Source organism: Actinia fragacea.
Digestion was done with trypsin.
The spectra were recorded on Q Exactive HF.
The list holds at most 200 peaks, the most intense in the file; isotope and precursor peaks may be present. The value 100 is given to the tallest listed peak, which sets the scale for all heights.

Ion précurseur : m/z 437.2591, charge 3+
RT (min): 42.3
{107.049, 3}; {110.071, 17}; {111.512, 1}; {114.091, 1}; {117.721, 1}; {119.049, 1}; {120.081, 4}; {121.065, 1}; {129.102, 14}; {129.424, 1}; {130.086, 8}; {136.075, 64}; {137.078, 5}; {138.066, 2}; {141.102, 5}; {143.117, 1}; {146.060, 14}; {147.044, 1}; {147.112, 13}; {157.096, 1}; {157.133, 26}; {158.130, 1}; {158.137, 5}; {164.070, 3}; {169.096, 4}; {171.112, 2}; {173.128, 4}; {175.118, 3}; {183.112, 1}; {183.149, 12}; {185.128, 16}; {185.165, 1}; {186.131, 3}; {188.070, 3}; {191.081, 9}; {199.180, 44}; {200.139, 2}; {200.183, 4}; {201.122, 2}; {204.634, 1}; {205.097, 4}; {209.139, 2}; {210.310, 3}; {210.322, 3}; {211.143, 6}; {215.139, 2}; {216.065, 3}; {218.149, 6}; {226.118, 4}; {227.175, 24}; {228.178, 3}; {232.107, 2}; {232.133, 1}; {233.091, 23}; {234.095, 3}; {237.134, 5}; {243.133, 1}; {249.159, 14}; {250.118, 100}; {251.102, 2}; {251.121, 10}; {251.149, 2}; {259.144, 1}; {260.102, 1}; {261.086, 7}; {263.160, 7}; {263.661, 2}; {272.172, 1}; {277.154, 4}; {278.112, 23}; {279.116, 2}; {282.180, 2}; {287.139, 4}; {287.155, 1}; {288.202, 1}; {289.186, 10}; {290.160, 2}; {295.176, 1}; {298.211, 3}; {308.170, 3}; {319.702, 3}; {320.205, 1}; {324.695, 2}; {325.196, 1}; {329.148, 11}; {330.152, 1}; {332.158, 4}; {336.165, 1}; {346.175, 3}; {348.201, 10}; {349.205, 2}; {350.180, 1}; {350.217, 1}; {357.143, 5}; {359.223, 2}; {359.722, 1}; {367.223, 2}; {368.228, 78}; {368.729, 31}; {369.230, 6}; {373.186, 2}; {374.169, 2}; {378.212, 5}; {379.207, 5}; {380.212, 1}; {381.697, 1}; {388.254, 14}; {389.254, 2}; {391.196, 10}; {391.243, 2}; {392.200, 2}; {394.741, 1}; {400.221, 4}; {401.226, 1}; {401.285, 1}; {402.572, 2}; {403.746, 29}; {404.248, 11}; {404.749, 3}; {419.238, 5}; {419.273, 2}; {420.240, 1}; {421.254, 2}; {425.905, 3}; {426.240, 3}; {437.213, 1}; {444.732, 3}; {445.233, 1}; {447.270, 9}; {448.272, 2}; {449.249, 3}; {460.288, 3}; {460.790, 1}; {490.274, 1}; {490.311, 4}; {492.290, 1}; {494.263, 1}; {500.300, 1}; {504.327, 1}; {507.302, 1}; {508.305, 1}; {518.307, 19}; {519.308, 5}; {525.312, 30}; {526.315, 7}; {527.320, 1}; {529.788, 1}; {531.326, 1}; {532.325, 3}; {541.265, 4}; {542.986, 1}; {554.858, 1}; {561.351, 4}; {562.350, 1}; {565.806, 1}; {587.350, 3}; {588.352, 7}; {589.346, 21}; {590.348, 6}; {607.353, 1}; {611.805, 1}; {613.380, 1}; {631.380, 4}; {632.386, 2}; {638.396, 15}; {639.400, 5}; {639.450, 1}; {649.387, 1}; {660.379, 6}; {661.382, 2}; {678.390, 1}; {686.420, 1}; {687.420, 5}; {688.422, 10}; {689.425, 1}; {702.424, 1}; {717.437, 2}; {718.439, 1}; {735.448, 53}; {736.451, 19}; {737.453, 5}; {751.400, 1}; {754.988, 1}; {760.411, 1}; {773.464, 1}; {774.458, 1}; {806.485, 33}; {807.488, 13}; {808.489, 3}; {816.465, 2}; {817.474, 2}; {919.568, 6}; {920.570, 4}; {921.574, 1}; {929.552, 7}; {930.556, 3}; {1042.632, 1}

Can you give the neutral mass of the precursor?
Using (m/z − 1.00728) × 3, the mass is 1308.755 Da.

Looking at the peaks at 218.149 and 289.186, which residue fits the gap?
For a gap of 71.037, the match is alanine (A), with residue mass 71.037.

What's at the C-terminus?
K (lysine).

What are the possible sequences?
1. NYIIAPLHVAAK (prob. 99%)

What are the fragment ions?
147.112 y1
218.149 y2
289.186 y3
388.254 y4
525.312 y5
263.160 y5++
638.396 y6
319.702 y6++
735.448 y7
368.228 y7++
806.485 y8
403.746 y8++
919.568 y9
460.288 y9++
278.112 b2
391.196 b3
129.102 y1-H2O
130.086 y1-NH3
200.139 y2-H2O
201.122 y2-NH3
260.102 b2-H2O
261.086 b2-NH3
373.186 b3-H2O
374.169 b3-NH3
250.118 a2
141.102 internal-AP-CO
143.117 internal-VA-CO
157.133 internal-IA-CO
169.096 internal-AP
171.112 internal-VA
183.149 internal-PL-CO
185.128 internal-IA
199.180 internal-II-CO
209.139 internal-HV-CO
211.143 internal-PL
227.175 internal-II
237.134 internal-HV
249.159 internal-YI-CO
251.149 internal-LH
277.154 internal-YI
282.180 internal-IAP
298.211 internal-IIA
308.170 internal-HVA
348.201 internal-PLH
350.217 internal-LHV
379.207 internal-HVAA
419.238 internal-APLH
421.254 internal-LHVA
447.270 internal-PLHV
518.307 internal-PLHVA
589.346 internal-PLHVAA
110.071 imm H
136.075 imm Y
137.078 imm Y M+1
158.137 internal-IA-CO M+1
186.131 internal-IA M+1
200.183 internal-II-CO M+1
228.178 internal-II M+1
251.121 a2 M+1
263.661 y5++ M+1
279.116 b2 M+1
320.205 y6++ M+1
349.205 internal-PLH M+1
368.729 y7++ M+1
369.230 y7++ M+2
380.212 internal-HVAA M+1
389.254 y4 M+1
392.200 b3 M+1
404.248 y8++ M+1
404.749 y8++ M+2
420.240 internal-APLH M+1
448.272 internal-PLHV M+1
460.790 y9++ M+1
519.308 internal-PLHVA M+1
526.315 y5 M+1
527.320 y5 M+2
590.348 internal-PLHVAA M+1
639.400 y6 M+1
736.451 y7 M+1
737.453 y7 M+2
807.488 y8 M+1
808.489 y8 M+2
920.570 y9 M+1
921.574 y9 M+2

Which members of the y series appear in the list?
y1, y2, y3, y4, y5, y6, y7, y8 and y9.

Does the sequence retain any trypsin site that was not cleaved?
None present.